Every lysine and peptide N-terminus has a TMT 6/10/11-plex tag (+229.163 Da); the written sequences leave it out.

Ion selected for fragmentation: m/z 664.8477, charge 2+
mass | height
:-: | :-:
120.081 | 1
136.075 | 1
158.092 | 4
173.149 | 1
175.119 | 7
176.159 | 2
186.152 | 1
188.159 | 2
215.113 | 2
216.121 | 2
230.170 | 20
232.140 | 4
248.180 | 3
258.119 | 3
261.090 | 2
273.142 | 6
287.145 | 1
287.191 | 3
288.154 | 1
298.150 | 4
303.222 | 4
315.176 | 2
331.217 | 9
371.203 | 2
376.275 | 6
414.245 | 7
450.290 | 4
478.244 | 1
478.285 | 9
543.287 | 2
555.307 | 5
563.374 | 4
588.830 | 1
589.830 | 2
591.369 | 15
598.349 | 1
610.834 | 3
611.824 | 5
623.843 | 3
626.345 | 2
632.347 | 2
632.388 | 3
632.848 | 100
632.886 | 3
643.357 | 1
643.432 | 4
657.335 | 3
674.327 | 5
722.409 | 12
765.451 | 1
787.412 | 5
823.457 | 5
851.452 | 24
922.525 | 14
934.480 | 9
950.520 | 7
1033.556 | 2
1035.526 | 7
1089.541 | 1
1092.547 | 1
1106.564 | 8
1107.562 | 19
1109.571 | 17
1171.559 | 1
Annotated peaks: p-CH4SO^2+ (632.848); b5 (851.452); intact tag (230.170); b3 (591.369); a6 (922.525); b4 (722.409); b2 (478.285); y8-CH4SO (934.480); b1 (331.217); b6 (950.520); y1 (175.119); y4-CH4SO (414.245); y7-CH4SO (787.412); y6-CH4SO (674.327); a5 (823.457); a3 (563.374); y1-NH3 (158.092); y2 (232.140); a1 (303.222); a2 (450.290); y2-NH3 (215.113); b7-CH4SO (1033.556); y5-CH4SO (543.287); y3-CH4SO (315.176); y4 (478.244); imm. F (120.081)
Potential peptides:
- TFIMEVM(+15.99)GR (prob. 99%)
PTMs: oxidation on M7
Formula: C55[13C]4H98N13[15N]O16S2
Calculated monoisotopic mass: 1327.6831 Da
Precursor mass error: -1.7 ppm
Share of listed intensity explained: 68%
Precursor neutral mass: 1327.681 Da
Order taken from the database: none

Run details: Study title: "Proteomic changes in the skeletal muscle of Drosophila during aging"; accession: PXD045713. Source species: Drosophila melanogaster. The sample: run type: fraction series; strain: w1118; material: thorax (skeletal muscle), male; mixed conditions: age 1 week and 8 weeks; fraction: 3. Proteolysis: trypsin. Instrument: Orbitrap Fusion; fragmentation: HCD.